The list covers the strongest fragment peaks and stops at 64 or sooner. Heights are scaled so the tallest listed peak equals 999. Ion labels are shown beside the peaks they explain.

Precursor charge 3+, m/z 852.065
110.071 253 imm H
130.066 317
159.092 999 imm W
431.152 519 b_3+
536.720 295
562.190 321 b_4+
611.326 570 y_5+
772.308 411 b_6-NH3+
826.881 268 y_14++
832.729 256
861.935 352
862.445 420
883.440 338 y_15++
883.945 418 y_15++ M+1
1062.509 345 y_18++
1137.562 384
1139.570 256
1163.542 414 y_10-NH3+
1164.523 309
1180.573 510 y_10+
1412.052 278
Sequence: WDEMNILATYHPADK[+43.0058]DYGLMK, less likely, 30%
Observed mass: 2553.173 Da

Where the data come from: Sample source (organism): Homo sapiens. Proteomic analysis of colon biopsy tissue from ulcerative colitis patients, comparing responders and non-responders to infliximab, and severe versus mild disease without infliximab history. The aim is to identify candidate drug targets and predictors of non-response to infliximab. Recorded for this sample: material: colon biopsy tissue; clinical group: severe ulcerative colitis; treatment: none (no infliximab history). The digestion used trypsin. How were the spectra acquired? On Orbitrap Exploris 480, using HCD.